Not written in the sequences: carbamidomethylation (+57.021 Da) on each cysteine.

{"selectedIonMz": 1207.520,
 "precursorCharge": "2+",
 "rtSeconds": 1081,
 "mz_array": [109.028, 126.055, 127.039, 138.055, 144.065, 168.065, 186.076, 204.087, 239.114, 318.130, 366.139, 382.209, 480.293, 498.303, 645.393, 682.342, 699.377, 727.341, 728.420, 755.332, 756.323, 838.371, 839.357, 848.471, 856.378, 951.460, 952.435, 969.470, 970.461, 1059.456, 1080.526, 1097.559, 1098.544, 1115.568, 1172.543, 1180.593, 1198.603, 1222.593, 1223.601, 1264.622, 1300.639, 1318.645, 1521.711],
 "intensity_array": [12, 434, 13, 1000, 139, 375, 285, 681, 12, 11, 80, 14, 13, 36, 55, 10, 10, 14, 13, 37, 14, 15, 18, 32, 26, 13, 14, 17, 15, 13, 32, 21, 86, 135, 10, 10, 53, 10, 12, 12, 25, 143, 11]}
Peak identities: HexNAc fragment oxonium at 138.055; HexNAc fragment oxonium at 144.065; HexNAc-2H2O oxonium at 168.065; HexNAc-H2O oxonium at 186.076; HexNAc oxonium at 204.087; int(HT) at 239.114; b3 at 318.130; HexHexNAc oxonium at 366.139; y4-H2O at 480.293; y4 at 498.303; y6 at 699.377; a7 at 727.341; b7 at 755.332; b8-H2O at 838.371; b8-NH3 at 839.357; b8 at 856.378; b9-H2O at 951.460; b9-NH3 at 952.435; b9 at 969.470; Y0 at 1115.568; Y1 at 1318.645
Proposed peptides:
- STEVSN(HexNAc4Hex3)HTLK 90%
Modified residues: an N-glycan of composition HexNAc4Hex3 on N6
Molecular formula: C96H160N18O53
Monoisotopic mass: 2413.0378 Da
Cleavages seen: 6 of 9
Measured neutral mass: 2413.025 Da

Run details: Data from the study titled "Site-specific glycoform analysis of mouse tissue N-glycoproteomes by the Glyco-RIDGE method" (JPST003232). Organism: Mus musculus. Conditions of this sample: material: testis. The digestion used trypsin. What were the spectra measured on? LTQ Orbitrap Velos.